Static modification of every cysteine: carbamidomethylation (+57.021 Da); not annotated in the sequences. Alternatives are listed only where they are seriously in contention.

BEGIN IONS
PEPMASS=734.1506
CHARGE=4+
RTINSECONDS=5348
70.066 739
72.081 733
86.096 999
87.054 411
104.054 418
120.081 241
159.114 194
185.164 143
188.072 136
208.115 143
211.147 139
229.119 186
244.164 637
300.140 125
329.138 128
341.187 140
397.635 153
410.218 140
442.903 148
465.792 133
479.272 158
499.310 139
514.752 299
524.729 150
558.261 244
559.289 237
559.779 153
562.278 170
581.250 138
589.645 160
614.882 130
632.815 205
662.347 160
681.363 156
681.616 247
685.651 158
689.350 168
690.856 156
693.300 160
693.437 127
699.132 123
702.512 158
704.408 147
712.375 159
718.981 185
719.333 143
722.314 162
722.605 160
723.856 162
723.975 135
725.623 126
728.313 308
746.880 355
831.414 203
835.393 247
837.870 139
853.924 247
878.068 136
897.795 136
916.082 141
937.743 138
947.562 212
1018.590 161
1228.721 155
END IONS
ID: IVHETEHSLAFLDVNPLAPGHTLVVPK
Probability correct: 90%
Precursor error: -2.7 ppm; Matched intensity: 44%; Bonds covered: 9 of 26; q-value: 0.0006; Protein match: HIT family hydrolase (hit, I3R165); Residues: 18-44; Precursor neutral mass: 2932.573 Da; Stretches of unproven order: I1-A10, V14-N15, P16-L17, P19-L23, P26-K27
Fragment matches: 70.066 [P immonium]; 72.081 [V immonium]; 86.096 [L/I immonium]; 87.054 [N immonium]; 120.081 [F immonium]; 185.164 [a2]; 244.164 [y2]; 514.752 [b9-H2O(2+)]; 559.289 [b10(2+)]; 614.882 [y12(2+)]; 632.815 [b11(2+)]; 689.350 [b12(2+)]; 746.880 [b13(2+)]; 831.414 [b23(3+)]; 947.562 [y9]; 1018.590 [y10]; 1228.721 [y12]

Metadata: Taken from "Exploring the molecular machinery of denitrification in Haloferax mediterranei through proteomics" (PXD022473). The sample derives from Haloferax mediterranei ATCC 33500. Enzymatic digestion was performed using trypsin. The method of fragmentation was CID.